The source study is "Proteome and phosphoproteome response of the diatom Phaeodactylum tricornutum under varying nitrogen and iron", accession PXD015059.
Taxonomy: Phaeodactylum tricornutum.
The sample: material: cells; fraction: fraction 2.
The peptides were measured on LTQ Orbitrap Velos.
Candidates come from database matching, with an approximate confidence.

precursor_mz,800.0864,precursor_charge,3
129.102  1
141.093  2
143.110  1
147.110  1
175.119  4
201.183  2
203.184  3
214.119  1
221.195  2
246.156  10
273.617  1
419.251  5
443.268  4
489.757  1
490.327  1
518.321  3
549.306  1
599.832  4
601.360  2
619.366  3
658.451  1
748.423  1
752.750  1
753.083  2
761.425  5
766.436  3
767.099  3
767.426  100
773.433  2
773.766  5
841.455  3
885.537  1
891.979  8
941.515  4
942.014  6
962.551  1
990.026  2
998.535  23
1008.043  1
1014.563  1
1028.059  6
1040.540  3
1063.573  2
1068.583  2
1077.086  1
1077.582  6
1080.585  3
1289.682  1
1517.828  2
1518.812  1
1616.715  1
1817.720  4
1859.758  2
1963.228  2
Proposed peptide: [iTRAQ8plex]-NVTFPVAS[Phospho]TPDRIIQEAR 0.80; or [iTRAQ8plex]-NVTFPVAST[Phospho]PDRIIQEAR 0.15
Observed mass: 2397.237 Da
Ion assignments (first sequence):
* 175.119 = y1
* 246.156 = y2
* 419.251 = b1
* 443.268 = y7(2+)
* 490.327 = a2
* 518.321 = b2
* 549.306 = y9(2+)
* 599.832 = y10(2+)
* 601.360 = b3-H2O
* 619.366 = b3
* 748.423 = b4-H2O
* 766.436 = b4
* 767.426 = precursor-H3PO4(3+)
* 841.455 = y15-H3PO4(2+)
* 885.537 = y7
* 891.979 = b13(2+)
* 941.515 = y17-H3PO4(2+)
* 942.014 = y17-H3PO4(2+) M+1
* 962.551 = b6
* 1028.059 = b16-H3PO4(2+)
* 1063.573 = b17-H3PO4(2+)
* 1077.086 = b16(2+)
* 1080.585 = y9-NH3